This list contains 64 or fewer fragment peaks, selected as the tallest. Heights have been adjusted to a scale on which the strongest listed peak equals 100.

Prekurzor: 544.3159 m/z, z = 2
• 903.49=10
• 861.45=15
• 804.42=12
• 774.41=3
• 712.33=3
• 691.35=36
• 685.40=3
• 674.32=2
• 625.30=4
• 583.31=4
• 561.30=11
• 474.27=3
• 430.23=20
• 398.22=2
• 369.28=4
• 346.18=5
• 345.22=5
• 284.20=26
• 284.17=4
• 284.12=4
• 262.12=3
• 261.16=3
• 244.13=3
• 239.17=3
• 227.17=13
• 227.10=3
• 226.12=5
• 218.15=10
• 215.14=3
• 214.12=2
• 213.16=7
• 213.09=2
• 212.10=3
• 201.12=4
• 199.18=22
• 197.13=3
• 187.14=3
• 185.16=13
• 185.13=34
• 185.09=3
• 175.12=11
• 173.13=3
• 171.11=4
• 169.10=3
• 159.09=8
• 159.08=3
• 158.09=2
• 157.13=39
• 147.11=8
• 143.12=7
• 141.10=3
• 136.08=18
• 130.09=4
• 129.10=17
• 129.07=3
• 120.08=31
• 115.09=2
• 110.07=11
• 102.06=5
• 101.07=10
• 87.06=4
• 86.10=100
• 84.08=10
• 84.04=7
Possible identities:
1. LLGLPQYQR [0.90]
Mods: none
Elemental formula: C50H82N14O13
Calculated monoisotopic mass: 1086.6186 Da
Precursor mass error: -1.2 ppm
Matched intensity: 45%
Bonds covered: 4 of 8
Protein: Tubulin-specific chaperone D (TBCD, A0A671Z015)
Species: Sparus aurata
Order not fixed by the main ion series: P5-Q8
Marked peaks:
• 903.49=10 "?"
• 861.45=15 "y7"
• 804.42=12 "?"
• 774.41=3 "?"
• 712.33=3 "?"
• 691.35=36 "y5"
• 685.40=3 "?"
• 674.32=2 "y5-17"
• 625.30=4 "?"
• 583.31=4 "?"
• 561.30=11 "?"
• 474.27=3 "?"
• 430.23=20 "?"
• 398.22=2 "?"
• 369.28=4 "?"
• 346.18=5 "y5^2"
• 345.22=5 "?"
• 284.20=26 "b3"
• 284.17=4 "?"
• 284.12=4 "?"
• 262.12=3 "?"
• 261.16=3 "?"
• 244.13=3 "?"
• 239.17=3 "?"
• 227.17=13 "b2"
• 227.10=3 "?"
• 226.12=5 "internal PQ"
• 218.15=10 "?"
• 215.14=3 "?"
• 214.12=2 "?"
• 213.16=7 "?"
• 213.09=2 "?"
• 212.10=3 "?"
• 201.12=4 "?"
• 199.18=22 "a2"
• 197.13=3 "?"
• 187.14=3 "?"
• 185.16=13 "?"
• 185.13=34 "?"
• 185.09=3 "?"
• 175.12=11 "y1"
• 173.13=3 "?"
• 171.11=4 "internal LG"
• 169.10=3 "?"
• 159.09=8 "?"
• 159.08=3 "?"
• 158.09=2 "y1-17"
• 157.13=39 "?"
• 147.11=8 "?"
• 143.12=7 "internal LG-28"
• 141.10=3 "?"
• 136.08=18 "Imm-Y"
• 130.09=4 "?"
• 129.10=17 "?"
• 129.07=3 "?"
• 120.08=31 "?"
• 115.09=2 "?"
• 110.07=11 "?"
• 102.06=5 "?"
• 101.07=10 "Imm-Q"
• 87.06=4 "?"
• 86.10=100 "Imm-L/I"
• 84.08=10 "?"
• 84.04=7 "Imm-Q-17"

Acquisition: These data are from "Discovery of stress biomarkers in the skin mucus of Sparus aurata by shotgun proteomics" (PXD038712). The sample comes from Sparus aurata. Conditions of this sample: material: skin mucus; treatment: hypoxia. The enzyme used for digestion was trypsin. The mass spectrometer used for acquisition was Q Exactive.